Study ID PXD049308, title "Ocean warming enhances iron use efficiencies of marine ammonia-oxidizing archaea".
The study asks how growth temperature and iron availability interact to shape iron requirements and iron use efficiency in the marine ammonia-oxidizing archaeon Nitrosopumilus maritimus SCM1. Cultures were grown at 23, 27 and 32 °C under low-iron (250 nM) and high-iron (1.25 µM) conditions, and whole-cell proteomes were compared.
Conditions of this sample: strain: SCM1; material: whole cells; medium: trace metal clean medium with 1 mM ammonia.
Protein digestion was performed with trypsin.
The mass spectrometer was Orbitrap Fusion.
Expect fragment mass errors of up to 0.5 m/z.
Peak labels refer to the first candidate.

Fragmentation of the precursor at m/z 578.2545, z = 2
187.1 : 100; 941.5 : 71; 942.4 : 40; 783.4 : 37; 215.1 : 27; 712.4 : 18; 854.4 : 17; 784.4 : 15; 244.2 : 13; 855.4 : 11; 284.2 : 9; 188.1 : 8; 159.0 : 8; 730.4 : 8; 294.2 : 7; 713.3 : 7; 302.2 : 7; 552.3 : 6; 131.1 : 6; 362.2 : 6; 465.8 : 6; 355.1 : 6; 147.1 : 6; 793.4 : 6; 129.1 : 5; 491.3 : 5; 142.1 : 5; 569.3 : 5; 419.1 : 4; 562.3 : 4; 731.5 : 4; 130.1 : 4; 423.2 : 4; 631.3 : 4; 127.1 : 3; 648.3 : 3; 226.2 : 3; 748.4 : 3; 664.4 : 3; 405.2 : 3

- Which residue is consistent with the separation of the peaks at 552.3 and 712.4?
  Spacing 160.1 -> cysteine (C) with carbamidomethylation, residue mass 160.0.

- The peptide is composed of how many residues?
  Number of residues: 10.

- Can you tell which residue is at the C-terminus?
  Residue: lysine (K).

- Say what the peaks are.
  a2 (187.1), y8 (941.5), y8 isotope (942.4), y6 (783.4), b2 (215.1), y5 (712.4), y7 (854.4), y6 isotope (784.4), y7 isotope (855.4), b3-H2O (284.2), y2 (294.2), y5 isotope (713.3), b3 (302.2), y4 (552.3), b4-H2O (355.1), y1 (147.1), y1-H2O (129.1), prec-H2O^2 (569.3), y3 (423.2), y3-H2O (405.2)

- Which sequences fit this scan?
  DVSAAC(+57.02)EEFK
Estimated probability: 0.99